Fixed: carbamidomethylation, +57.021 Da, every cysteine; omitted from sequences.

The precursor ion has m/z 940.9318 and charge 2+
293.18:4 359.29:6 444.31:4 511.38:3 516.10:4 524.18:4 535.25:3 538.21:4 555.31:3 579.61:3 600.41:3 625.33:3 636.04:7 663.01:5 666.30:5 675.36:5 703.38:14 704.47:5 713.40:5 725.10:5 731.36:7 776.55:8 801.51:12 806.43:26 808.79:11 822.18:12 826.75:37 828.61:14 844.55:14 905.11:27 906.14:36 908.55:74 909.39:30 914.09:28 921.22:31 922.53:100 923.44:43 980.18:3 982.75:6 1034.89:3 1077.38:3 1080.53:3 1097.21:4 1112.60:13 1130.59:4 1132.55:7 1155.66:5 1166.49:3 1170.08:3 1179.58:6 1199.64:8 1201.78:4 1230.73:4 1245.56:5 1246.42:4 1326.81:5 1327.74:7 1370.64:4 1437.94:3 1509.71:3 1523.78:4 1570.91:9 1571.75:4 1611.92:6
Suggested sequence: EKNYTINYETNTVEY, probable
PTMs: none; Calculated monoisotopic mass: 1879.8476 Da; Precursor mass error: +0.8 ppm; Explained intensity: 8%; From protein: Nucleoporin NUP133 (NUP133, P36161); Location: 1143-1157; Protein's organism: Saccharomyces cerevisiae; Order not fixed by the main ion series: E1-N3, N7-E9, T12-V13, E14-Y15
Ions assigned:
1570.91,b13
1132.55,y9
731.36,b6-H2O
1245.56,y10
1155.66,b9
1246.42,y10 M+1
293.18,y2-H2O
1370.64,b11
1571.75,b13 M+1
511.38,y4
625.33,y5
535.25,b4
1509.71,y12

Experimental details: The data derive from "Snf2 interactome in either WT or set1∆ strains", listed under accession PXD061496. Sample from Saccharomyces cerevisiae. Sample details: material: Snf2-GFP affinity purification; extract: GFP nanobody pull-down, in-gel trypsin digest. The digesting enzyme was trypsin. Instrument | Orbitrap Fusion. Expect fragment mass errors of up to 0.5 m/z.